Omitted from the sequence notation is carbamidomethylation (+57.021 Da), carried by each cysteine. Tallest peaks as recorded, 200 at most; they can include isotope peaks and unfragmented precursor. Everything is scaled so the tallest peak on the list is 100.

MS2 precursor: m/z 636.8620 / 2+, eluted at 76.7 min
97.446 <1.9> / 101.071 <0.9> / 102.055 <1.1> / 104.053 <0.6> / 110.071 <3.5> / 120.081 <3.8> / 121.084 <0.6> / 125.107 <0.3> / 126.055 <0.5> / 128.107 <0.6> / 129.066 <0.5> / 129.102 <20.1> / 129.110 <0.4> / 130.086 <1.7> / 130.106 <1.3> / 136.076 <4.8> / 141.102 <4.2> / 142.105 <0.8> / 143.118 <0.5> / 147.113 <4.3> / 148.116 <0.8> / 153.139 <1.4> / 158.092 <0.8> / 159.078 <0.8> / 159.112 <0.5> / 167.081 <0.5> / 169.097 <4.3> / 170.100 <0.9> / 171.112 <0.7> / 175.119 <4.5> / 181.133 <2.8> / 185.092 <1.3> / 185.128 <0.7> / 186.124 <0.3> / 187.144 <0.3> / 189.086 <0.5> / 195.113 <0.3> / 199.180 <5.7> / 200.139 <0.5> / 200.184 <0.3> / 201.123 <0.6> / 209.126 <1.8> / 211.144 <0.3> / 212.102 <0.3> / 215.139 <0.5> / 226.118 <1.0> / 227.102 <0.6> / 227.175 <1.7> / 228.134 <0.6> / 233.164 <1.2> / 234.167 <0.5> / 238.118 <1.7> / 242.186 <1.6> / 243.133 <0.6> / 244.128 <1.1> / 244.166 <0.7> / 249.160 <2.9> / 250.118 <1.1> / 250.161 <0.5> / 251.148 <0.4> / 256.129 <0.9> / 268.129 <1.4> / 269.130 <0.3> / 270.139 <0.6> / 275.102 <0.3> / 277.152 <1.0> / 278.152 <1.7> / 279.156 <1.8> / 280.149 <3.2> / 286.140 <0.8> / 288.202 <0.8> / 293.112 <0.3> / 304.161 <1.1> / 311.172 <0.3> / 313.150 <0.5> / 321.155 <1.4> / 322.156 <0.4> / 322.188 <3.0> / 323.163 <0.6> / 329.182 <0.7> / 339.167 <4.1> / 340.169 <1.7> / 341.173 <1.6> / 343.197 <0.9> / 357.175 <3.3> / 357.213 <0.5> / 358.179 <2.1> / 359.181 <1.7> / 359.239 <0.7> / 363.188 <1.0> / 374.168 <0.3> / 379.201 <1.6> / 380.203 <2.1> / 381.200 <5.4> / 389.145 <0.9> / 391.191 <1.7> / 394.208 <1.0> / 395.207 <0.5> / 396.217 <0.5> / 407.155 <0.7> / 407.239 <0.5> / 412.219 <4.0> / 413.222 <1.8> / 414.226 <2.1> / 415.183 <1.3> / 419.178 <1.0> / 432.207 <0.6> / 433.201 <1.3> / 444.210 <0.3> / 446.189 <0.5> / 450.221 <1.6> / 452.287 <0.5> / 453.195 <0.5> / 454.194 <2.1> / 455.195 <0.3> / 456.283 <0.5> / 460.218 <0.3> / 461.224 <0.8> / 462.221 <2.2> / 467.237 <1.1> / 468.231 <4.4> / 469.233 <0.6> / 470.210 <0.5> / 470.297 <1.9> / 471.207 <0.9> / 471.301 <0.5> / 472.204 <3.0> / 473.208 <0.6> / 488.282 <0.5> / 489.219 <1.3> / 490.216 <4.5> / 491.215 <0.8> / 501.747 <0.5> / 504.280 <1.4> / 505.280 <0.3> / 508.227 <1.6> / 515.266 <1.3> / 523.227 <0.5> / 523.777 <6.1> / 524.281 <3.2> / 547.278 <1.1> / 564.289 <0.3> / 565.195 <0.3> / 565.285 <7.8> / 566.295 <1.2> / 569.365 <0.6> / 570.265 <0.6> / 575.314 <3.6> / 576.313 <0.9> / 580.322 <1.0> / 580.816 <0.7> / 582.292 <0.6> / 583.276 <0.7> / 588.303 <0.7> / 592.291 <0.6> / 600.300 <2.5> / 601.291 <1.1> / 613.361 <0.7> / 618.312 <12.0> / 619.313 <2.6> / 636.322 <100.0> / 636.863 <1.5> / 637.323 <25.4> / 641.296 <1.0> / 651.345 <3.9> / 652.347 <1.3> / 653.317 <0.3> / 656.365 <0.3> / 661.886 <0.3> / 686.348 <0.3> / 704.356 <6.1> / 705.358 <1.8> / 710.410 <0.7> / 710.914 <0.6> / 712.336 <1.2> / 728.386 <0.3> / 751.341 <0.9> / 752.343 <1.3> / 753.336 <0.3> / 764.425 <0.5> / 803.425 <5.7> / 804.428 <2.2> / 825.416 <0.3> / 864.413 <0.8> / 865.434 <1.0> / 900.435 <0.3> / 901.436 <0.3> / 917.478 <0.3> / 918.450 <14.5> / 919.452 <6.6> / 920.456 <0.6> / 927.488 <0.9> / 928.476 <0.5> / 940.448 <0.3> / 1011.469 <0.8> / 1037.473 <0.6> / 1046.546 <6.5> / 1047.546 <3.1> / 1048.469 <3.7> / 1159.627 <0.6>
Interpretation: LLKDVEALSQ[Deamidated]R - near certain
Modified residues: deamidation on Q10; Chemical formula: C55H97N15O19; Monoisotopic mass: 1271.7085 Da; Intensity explained: 21%; Protein: Myosin-10 (Myh10, Q61879); Location: 1397-1407; Taxon: Mus musculus; Observed mass: 1271.709 Da
Peak labels:
- E immonium, 102.055
- y(1)-NH3, 158.092
- y(1), 175.119
- a(2), 199.180
- a(2) isotope, 200.184
- b(2), 227.175
- y(5)-H2O^2+, 279.156
- y(2), 304.161
- int. KDV, 343.197
- int. LKD, 357.213
- y(3)-NH3, 374.168
- y(3), 391.191
- int. DVEA, 415.183
- b(4)-H2O, 452.287
- int. LKDV, 456.283
- b(4), 470.297
- b(4) isotope, 471.301
- y(4), 504.280
- y(4) isotope, 505.280
- y(9)-NH3^2+, 515.266
- y(9)^2+, 523.777
- y(9)^2+ isotope, 524.281
- b(5), 569.365
- y(5), 575.314
- y(5) isotope, 576.313
- y(10)^2+, 580.322
- prec^2+, 636.863
- y(6)-H2O, 686.348
- y(6), 704.356
- y(6) isotope, 705.358
- y(7), 803.425
- y(7) isotope, 804.428
- y(8)-H2O, 900.435
- y(8)-H2O isotope, 901.436
- y(8), 918.450
- y(8) isotope, 919.452
- y(8) 2nd isotope, 920.456
- y(9), 1046.546
- y(9) isotope, 1047.546
- y(10), 1159.627

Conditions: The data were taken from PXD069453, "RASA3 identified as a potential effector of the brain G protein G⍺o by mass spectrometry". The sample is from Mus musculus. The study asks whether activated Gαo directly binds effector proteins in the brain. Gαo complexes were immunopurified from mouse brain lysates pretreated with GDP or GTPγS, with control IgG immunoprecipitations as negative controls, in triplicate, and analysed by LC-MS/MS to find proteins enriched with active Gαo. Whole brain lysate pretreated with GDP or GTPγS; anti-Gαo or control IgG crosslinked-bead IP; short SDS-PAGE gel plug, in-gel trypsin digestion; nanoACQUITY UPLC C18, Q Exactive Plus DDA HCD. Sample details: material: whole brain lysate immunoprecipitate; treatment: anti-Gαo IP, GTPγS; dose: 100 µM nucleotide; extract: gel plug in-gel tryptic digest. Proteins were cut into peptides with trypsin. MS2 spectra: HCD, acquired on Q Exactive Plus.